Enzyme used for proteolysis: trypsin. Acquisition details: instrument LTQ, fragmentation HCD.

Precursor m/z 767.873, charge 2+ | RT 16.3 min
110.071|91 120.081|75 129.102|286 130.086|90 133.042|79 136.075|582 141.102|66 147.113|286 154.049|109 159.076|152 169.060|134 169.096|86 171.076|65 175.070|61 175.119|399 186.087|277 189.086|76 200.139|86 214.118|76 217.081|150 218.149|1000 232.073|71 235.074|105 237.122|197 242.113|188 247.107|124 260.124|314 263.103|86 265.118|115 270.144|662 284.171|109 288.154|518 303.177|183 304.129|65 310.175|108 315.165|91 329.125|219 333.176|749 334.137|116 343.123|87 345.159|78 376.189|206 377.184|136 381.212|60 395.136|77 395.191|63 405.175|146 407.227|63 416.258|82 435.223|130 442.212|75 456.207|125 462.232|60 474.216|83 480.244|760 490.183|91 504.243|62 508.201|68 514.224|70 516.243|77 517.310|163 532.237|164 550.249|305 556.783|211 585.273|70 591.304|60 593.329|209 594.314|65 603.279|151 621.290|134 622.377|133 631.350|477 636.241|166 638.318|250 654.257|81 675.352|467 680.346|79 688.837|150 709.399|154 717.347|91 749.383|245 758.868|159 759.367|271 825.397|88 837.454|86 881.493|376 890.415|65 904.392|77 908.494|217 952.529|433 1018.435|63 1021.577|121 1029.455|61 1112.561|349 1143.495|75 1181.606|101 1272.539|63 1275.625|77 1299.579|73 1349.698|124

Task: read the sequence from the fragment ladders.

The neutral mass is 1533.731 Da for the 2+ precursor at m/z 767.873.

y series read C-terminus first; origin at water plus a proton (19.018):
y1 175.119: +156.101 = R
y2 303.177: +128.058 = Q
y3 416.258: +113.081 = L/I
y4 517.310: +101.052 = T
y5 631.350: +114.040 = N
y7 881.493: +250.143 = a gap consistent with H + L/I
y8 952.529: +71.036 = A
y9 1112.561: +160.032 = C(+57.02)
y10 1275.625: +163.064 = Y
From the last y ion up to MH+: 259.11 = a gap consistent with C(+57.02) + V, or M + Q

b ions in order from the N-terminus, measured from a proton (1.007):
b2 159.076: +158.069 = a gap consistent with A + S, or G + T
b3 260.124: +101.048 = T
b ion 654.257: +394.133 = residues not identified by this step
b ion 904.392: +250.135 = a gap consistent with H + L/I
b ion 1018.435: +114.043 = N

Putting the steps together: [158.069 Da]TYC(cam)A[250.135 Da]NTLQR. This is not a full sequence. L is written for L/I.

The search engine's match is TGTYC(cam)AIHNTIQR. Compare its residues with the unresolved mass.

TG accounts for the 158.069 gap (calc. 158.069).
IH accounts for the 250.135 gap (calc. 250.143).
The whole peptide comes to 1533.736 Da, against 1533.731 measured.

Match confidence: 99%
Assigned peaks:
175.12	y1
303.18	y2
416.26	y3
517.31	y4
631.35	y5
881.49	y7
952.53	y8
1112.56	y9
556.78	y9²⁺
1275.63	y10
638.32	y10²⁺
688.84	y11²⁺
717.35	y12²⁺
159.08	b2
260.12	b3
654.26	b6
904.39	b8
1018.44	b9
242.11	b3-H2O
405.18	b4-H2O
636.24	b6-H2O
758.87	precursor-H2O²⁺
759.37	precursor-NH3²⁺
345.16	internal C(cam)AI
395.14	internal YC(cam)A
110.07	H immonium
133.04	C(cam) immonium
136.08	Y immonium